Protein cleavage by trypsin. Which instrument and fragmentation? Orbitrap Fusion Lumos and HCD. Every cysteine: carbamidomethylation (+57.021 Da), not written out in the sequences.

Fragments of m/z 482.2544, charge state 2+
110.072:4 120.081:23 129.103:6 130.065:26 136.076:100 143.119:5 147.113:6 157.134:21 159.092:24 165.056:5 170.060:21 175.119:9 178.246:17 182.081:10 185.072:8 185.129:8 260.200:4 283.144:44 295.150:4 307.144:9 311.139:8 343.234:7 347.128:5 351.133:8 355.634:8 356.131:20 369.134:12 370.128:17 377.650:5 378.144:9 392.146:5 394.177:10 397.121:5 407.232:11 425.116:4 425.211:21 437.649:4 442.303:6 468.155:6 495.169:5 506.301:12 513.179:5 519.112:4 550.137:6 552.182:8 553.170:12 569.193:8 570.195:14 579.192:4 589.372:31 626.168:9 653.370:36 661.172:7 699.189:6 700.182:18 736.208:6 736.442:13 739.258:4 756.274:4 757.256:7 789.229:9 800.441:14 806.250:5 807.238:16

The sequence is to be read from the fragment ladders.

The precursor at m/z 482.2544, charge 2+, has a neutral mass of 962.494 Da.

The y ions, taken from the C-terminus, build up from water plus a proton (19.018):
y1 147.113: +128.095 = K
y2 260.200: +113.087 = L/I
y3 407.232: +147.032 = M(+15.99)
y4 506.301: +99.069 = V
y5 653.370: +147.069 = F
y6 800.441: +147.071 = F
What is left from the last y ion to MH+: 163.06 = Y

This spectrum was matched to YFFVM(+15.99)LK, which has a computed mass of 962.494 Da. Note that the steps do not separate L from I.

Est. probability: 0.99
What each peak is:
ion	m/z
F immonium	120.081
y_1-H2O	129.103
Y immonium	136.076
y_1	147.113
y_2	260.200
a_2	283.144
b_2	311.139
y_3-CH4SO	343.234
internal FVM(+15.99)	394.177
y_3	407.232
y_4-CH4SO	442.303
y_4	506.301
y_5-CH4SO	589.372
y_5	653.370
y_6-CH4SO	736.442
y_6	800.441